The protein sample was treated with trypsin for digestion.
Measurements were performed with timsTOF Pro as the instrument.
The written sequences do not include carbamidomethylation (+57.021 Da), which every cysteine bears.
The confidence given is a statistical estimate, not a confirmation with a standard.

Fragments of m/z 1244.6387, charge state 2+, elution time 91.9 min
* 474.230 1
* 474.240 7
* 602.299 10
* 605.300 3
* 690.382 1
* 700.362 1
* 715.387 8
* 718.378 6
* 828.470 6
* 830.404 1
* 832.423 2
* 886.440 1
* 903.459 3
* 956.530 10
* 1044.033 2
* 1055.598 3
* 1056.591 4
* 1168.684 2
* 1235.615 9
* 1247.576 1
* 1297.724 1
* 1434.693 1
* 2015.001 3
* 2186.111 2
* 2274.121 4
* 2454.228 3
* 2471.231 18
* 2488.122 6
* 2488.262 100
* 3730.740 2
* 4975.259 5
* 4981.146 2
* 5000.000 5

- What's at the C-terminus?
  Arginine (R)

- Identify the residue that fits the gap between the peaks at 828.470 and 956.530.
  Here the gap is 128.060, a match for glutamine (Q) with its residue mass of 128.059.

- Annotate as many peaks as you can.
  474.240: y4 | 602.299: y5 +Q | 715.387: y6 +I | 828.470: y7 +L | 956.530: y8 +Q | 1055.598: y9 +V | 1168.684: y10 +L | 1297.724: y11 +E | 2274.121: y20 | 605.300: b6 | 718.378: b7 +L | 832.423: b8 +N | 903.459: b9 +A | 2015.001: b18 | 700.362: b7-H2O | 886.440: b9-NH3 | 690.382: a7 | 1235.615: parent-H2O++ | 2488.262: parent

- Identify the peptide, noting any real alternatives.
  - ITSTAMLNACQELVQLIQNQGR, probability 99%

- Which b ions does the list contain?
  b6, b7, b8, b9 and b18.

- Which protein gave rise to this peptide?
  PH domain-containing protein (XAT740_LOCUS12966, A0A814GH91, Adineta ricciae), residues 347 to 368; it is shared, with other genes numbering 10.